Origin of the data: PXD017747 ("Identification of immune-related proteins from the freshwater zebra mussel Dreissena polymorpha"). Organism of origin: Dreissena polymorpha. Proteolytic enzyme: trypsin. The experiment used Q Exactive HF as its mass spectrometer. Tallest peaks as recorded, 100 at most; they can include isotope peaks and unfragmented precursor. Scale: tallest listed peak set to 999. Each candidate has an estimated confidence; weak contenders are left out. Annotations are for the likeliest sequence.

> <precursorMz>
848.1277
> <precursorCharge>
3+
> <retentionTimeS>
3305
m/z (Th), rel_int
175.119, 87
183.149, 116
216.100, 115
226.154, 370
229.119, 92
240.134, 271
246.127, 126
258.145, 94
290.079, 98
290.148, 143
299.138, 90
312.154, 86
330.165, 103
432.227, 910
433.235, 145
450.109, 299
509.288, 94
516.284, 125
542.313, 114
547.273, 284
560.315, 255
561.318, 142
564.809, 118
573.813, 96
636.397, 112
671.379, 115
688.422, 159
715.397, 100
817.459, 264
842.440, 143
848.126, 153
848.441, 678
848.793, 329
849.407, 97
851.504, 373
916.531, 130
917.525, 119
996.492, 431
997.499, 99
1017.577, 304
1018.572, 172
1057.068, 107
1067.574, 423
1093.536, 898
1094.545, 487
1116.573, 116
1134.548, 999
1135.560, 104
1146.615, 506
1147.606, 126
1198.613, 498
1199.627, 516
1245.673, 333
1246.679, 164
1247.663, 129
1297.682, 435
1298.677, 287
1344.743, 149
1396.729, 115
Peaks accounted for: 432.227 y_4, 560.315 y_5 +K, 688.422 y_6 +K, 817.459 y_7 +E, 916.531 y_8 +V, 1017.577 y_9 +T, 509.288 y_9 2+, 1146.615 y_10 +E, 573.813 y_10 2+, 1245.673 y_11 +V, 1344.743 y_12 +V, 226.154 b_2 +KP, 636.397 b_6, 1067.574 b_10, 1198.613 b_11 +M, 1297.682 b_12 +V, 1396.729 b_13 +V, 671.379 y_6-NH3, 564.809 y_10-H2O 2+, 842.440 precursor-NH3 3+, 848.126 precursor 3+, 216.100 QS internal, 229.119 VE internal, 240.134 EK-H2O internal, 258.145 EK internal, 312.154 VET-H2O internal, 330.165 VET internal, 561.318 y_5 isotope, 1018.572 y_9 isotope, 1246.679 y_11 isotope, 1298.677 b_12 isotope
Match: KPSPILEQSSMVVETVEKKPGMK
Assignment confidence: secure, 99%
Competing matches: none in contention
Mods: none | Elemental formula: C111H192N28O35S2 | Explained intensity: 50% | Bond coverage: 12 of 22 | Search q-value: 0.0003 | Stretches of unproven order: K1-P2, S3-L6, E7-S10, P20-K23